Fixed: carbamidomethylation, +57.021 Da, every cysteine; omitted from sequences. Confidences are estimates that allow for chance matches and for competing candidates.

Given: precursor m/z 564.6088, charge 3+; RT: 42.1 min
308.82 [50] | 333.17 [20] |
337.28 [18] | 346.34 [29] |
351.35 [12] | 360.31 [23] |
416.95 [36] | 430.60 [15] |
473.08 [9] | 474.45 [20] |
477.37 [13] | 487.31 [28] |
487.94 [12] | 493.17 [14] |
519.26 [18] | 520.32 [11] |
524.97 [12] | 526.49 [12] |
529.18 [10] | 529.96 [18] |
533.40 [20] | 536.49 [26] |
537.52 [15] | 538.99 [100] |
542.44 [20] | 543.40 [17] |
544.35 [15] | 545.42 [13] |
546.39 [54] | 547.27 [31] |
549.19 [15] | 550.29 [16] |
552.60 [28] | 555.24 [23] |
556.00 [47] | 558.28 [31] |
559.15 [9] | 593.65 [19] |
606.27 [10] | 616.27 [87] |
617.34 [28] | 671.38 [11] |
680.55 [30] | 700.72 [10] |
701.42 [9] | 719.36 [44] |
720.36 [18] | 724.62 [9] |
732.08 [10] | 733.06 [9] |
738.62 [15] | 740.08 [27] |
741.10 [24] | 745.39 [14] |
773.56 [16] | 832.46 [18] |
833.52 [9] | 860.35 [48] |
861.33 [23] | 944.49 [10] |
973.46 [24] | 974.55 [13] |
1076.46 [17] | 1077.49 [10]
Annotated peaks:
y(2) +WK: 333.17
y(5) +PGE: 616.27
y(5)^2: 308.82
y(6) +E: 745.39
y(7) +D: 860.35
y(7)^2: 430.60
y(8) +L: 973.46
y(8)^2: 487.31
b(5): 606.27
b(6) +I: 719.36
b(6)^2: 360.31
b(7) +L: 832.46
b(7)^2: 416.95
b(8)^2 +D: 474.45
b(9) +E: 1076.46
b(9)^2: 538.99
b(12)^2 +PGE: 680.55
y(4) or b(4): 519.26
b(13)^2 or y(13)-18^2: 773.56
y(5) isotope: 617.34
b(6) isotope: 720.36
b(7) isotope: 833.52
y(7) isotope: 861.33
y(8) isotope: 974.55
b(9) isotope: 1077.49
Possible identities:
#1 KGWM(+15.99)SILDEPGEWK - very strong, 98%
Bonds covered: 6 of 13
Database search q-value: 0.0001
Measured neutral mass: 1690.805 Da
Residues whose order the peaks leave open: K1-S5, P10-E12, W13-K14

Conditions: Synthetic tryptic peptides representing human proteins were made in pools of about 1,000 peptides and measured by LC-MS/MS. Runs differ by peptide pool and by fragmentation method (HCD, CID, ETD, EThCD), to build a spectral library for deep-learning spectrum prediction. Recorded for this sample: run type: standard; material: synthetic tryptic peptide pool. MS instrument: Orbitrap Fusion ETD | fragmentation: CID. Low-resolution MS/MS; allow 0.5 m/z on fragment masses. Sample: chemically synthesised peptides.